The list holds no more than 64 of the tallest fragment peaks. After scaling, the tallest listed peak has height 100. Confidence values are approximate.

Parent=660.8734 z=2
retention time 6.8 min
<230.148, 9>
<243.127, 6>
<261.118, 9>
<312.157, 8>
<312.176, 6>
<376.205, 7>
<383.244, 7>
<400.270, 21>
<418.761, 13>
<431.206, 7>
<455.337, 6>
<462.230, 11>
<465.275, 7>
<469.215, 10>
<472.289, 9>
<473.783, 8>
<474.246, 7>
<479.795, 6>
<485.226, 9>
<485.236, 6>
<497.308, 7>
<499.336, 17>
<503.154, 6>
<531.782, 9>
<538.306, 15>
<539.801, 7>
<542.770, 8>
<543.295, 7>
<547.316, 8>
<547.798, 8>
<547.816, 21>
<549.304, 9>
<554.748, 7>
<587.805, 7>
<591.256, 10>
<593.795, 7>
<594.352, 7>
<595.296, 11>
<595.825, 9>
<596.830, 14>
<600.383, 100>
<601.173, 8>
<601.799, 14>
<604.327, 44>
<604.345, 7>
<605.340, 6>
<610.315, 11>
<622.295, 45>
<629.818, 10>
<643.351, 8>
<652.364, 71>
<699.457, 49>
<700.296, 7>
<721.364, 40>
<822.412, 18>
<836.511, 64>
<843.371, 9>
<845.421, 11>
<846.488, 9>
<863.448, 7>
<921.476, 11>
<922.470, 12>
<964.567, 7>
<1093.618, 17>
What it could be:
- LNEQHVTVRPK (high, 98%)
Chemical formula: C57H97N19O17 | Theoretical neutral mass: 1319.7310 Da | Matched intensity: 60% | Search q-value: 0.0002 | Neutral mass: 1319.732 Da | Stretches of unproven order: R9-K11
Identified fragments:
<230.148, 9> unassigned
<243.127, 6> unassigned
<261.118, 9> unassigned
<312.157, 8> unassigned
<312.176, 6> unassigned
<376.205, 7> unassigned
<383.244, 7> y3-NH3
<400.270, 21> y3
<418.761, 13> y7++
<431.206, 7> unassigned
<455.337, 6> unassigned
<462.230, 11> unassigned
<465.275, 7> unassigned
<469.215, 10> unassigned
<472.289, 9> unassigned
<473.783, 8> y8-H2O++
<474.246, 7> unassigned
<479.795, 6> unassigned
<485.226, 9> unassigned
<485.236, 6> b4
<497.308, 7> unassigned
<499.336, 17> y4
<503.154, 6> unassigned
<531.782, 9> unassigned
<538.306, 15> y9-H2O++
<539.801, 7> unassigned
<542.770, 8> unassigned
<543.295, 7> unassigned
<547.316, 8> y9++
<547.798, 8> unassigned
<547.816, 21> unassigned
<549.304, 9> unassigned
<554.748, 7> unassigned
<587.805, 7> unassigned
<591.256, 10> unassigned
<593.795, 7> unassigned
<594.352, 7> unassigned
<595.296, 11> unassigned
<595.825, 9> y10-NH3++
<596.830, 14> unassigned
<600.383, 100> y5
<601.173, 8> unassigned
<601.799, 14> unassigned
<604.327, 44> y10++
<604.345, 7> unassigned
<605.340, 6> unassigned
<610.315, 11> unassigned
<622.295, 45> b5
<629.818, 10> unassigned
<643.351, 8> unassigned
<652.364, 71> parent-NH3++
<699.457, 49> y6
<700.296, 7> unassigned
<721.364, 40> b6
<822.412, 18> b7
<836.511, 64> y7
<843.371, 9> unassigned
<845.421, 11> unassigned
<846.488, 9> unassigned
<863.448, 7> unassigned
<921.476, 11> b8
<922.470, 12> unassigned
<964.567, 7> y8
<1093.618, 17> y9

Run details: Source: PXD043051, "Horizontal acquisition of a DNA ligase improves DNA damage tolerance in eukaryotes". Origin (species): Adineta vaga. Sample details: material: whole animal soluble protein extract. Digested with trypsin. Tandem mass spectra were obtained on timsTOF Pro.